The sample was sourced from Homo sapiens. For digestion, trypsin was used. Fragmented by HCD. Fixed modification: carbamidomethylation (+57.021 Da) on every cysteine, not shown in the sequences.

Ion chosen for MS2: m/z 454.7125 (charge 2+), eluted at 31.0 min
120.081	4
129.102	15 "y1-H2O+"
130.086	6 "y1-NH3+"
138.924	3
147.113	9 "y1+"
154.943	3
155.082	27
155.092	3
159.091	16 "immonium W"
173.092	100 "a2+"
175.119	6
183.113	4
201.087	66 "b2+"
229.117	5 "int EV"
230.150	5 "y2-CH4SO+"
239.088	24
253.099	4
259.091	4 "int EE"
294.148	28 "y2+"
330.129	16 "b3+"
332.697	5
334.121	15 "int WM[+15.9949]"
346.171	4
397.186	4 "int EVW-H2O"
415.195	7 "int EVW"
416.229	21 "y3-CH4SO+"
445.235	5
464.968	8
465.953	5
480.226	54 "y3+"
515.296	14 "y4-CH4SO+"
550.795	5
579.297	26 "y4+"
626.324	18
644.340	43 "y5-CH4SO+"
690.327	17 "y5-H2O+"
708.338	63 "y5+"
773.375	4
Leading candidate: AEEVWM[+15.9949]K, 0.99
Modified residues: oxidation on M6; Formula: C40H61N9O13S; Calculated monoisotopic mass: 907.4110 Da; Precursor error: -0.6 ppm; Cleavages seen: 5 of 6; Taxon: Homo sapiens; Observed mass: 907.410 Da